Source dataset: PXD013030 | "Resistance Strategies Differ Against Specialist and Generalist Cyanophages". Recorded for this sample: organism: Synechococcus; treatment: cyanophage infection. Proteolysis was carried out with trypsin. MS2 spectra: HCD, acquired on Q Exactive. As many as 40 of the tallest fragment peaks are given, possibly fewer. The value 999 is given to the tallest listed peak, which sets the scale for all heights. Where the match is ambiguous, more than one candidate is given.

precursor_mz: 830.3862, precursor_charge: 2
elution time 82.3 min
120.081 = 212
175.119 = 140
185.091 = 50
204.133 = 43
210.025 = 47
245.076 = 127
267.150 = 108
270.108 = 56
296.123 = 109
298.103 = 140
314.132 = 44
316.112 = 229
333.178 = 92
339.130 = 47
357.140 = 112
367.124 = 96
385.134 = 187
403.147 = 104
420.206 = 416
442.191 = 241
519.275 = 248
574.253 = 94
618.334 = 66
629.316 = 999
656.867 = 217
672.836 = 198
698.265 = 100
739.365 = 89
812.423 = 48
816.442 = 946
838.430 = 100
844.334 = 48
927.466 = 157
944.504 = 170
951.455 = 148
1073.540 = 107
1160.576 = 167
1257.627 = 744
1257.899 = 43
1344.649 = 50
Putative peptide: EDASPSEQPTVVSEK[+57.0215] [65%]; or EDASPSEQPTVVSE[+57.0215]K [10%]
The peaks do not settle the modification site.
Precursor neutral mass: 1658.758 Da
Annotation, taking the likeliest candidate:
mz,ion
629.316,y11 2+
816.442,y7
1257.627,y11
420.206,y3
519.275,y4
442.191,int(PSEQ)
316.112,b3
672.836,y12 2+
385.134,b4-H2O
944.504,y8
1160.576,y10
927.466,y8-NH3
298.103,b3-H2O
245.076,b2
296.123,int(PSE-H2O)
1073.540,y9
403.147,b4
698.265,b7-H2O
333.178,y2
618.334,y5
1344.649,y12
185.091,int(SP)
844.334,b8
314.132,int(PSE)
204.133,y1